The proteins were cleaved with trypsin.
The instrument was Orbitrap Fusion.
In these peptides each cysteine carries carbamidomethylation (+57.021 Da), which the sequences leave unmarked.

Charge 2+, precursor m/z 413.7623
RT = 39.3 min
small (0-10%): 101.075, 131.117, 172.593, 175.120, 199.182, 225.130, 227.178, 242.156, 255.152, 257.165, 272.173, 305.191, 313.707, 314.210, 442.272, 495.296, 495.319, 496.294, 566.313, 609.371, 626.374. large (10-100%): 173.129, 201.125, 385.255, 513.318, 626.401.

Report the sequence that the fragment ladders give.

The neutral mass is 825.510 Da for the 2+ precursor at m/z 413.7623.

From a start of water plus a proton (19.018), the y ions read from the C-terminal end:
y1 175.120: +156.102 = R
y2 272.173: +97.053 = P
y3 385.255: +113.082 = L/I
y4 513.318: +128.063 = Q
y5 626.401: +113.083 = L/I
The whole peptide (MH+) lies 200.12 above the last y ion, matching a gap consistent with L/I + S, or T + V

The b ions, taken from the N-terminus, build up from a proton (1.007):
b2 201.125: +200.118 = a gap consistent with L/I + S, or T + V
b3 314.210: +113.085 = L/I
b4 442.272: +128.062 = Q
Beyond the last b ion, up to the whole peptide (MH+, less water): 366.23 = an unread stretch

These steps get as far as <200.118>LQLPR, leaving the gaps open. Mass does not tell L from I, so L stands for either.

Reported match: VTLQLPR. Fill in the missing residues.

VT weighs 200.116, for the gap of 200.118.
The whole peptide comes to 825.507 Da, against 825.510 measured.

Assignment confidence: fairly confident, 90%
Lower-ranked matches: SLLQPIR [doubtful, 10%]
Ion assignments, assuming the first: {"a2": 173.129, "y1": 175.120, "b2": 201.125, "y2-NH3": 255.152, "y4²⁺": 257.165, "y2": 272.173, "y5-NH3²⁺": 305.191, "y5²⁺": 313.707, "b3": 314.210, "y3": 385.255, "b4": 442.272, "y4-NH3": 496.294, "y4": 513.318, "y5-NH3": 609.371, "y5": 626.401}